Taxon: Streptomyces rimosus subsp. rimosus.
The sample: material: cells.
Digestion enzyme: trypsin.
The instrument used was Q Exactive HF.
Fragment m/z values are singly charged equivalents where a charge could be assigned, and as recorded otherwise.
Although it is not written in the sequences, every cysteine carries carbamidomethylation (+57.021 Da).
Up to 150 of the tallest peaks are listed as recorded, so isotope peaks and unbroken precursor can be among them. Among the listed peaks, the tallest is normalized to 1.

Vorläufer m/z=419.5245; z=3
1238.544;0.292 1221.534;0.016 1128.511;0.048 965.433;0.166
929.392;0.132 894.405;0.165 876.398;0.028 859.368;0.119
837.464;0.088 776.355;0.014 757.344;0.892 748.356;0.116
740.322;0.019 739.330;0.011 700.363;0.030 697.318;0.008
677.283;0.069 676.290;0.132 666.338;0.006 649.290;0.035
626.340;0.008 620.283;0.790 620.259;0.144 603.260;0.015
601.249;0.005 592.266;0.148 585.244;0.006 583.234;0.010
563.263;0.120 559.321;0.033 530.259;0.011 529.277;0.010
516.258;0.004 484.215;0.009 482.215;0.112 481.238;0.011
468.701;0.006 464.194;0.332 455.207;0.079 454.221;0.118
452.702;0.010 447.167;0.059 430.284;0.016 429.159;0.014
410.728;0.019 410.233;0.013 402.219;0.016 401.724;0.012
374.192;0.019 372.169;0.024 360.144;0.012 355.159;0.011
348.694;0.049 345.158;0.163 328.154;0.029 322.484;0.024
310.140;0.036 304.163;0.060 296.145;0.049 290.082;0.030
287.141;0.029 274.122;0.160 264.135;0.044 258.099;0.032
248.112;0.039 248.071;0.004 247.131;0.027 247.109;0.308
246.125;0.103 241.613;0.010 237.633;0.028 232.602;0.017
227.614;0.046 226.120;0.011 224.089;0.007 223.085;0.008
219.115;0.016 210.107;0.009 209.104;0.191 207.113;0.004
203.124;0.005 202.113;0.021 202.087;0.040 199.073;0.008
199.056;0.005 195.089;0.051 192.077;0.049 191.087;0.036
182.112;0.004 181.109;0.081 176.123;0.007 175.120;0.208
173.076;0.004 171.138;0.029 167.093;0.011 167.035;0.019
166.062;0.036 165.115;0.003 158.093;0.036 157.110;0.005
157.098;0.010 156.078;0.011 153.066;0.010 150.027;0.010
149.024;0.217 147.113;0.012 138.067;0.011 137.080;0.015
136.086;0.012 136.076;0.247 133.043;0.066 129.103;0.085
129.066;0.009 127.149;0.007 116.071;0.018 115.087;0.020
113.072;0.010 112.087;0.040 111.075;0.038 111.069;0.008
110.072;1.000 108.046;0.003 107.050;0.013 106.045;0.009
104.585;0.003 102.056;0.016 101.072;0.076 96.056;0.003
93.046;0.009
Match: QYAHHGVCER
Est. probability: 99%
Other candidates: none
Chemical formula: C52H77N19O16S | Precursor error: +0.0 ppm | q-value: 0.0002 | Measured neutral mass: 1255.552 Da
Interpreted peaks: a1 at 101.072; E immonium at 102.056; H immonium at 110.072; H immonium M+1 at 111.075; R-NH3 immonium at 112.087; internal-GV-CO at 129.103; C(cam) immonium at 133.043; Y immonium at 136.076; Y immonium M+1 at 137.080; internal-GV at 157.098; y1-H2O at 157.110; y1-NH3 at 158.093; internal-HG-CO at 167.093; y1 at 175.120; y1 M+1 at 176.123; internal-AH-CO at 181.109; internal-AH-CO M+1 at 182.112; internal-HG at 195.089; internal-AH at 209.104; internal-AH M+1 at 210.107; y3^2 at 232.602; b4-H2O^2 at 241.613; a2 at 264.135; b2-H2O at 274.122; internal-CE at 290.082; y2 at 304.163; b5-H2O^2 at 310.140; y8^3 at 322.484; b3-H2O at 345.158; internal-YAH at 372.169; y3-NH3 at 447.167; y3 at 464.194; b4-H2O at 482.215; y4 at 563.263; y5-NH3 at 603.260; b5-NH3 at 620.259; y5 at 620.283; b6-NH3 at 677.283; y6-H2O at 739.330; y6-NH3 at 740.322; y6 at 757.344; b7-NH3 at 776.355; y7-H2O at 876.398; y7 at 894.405; y8 at 965.433; y9 at 1128.511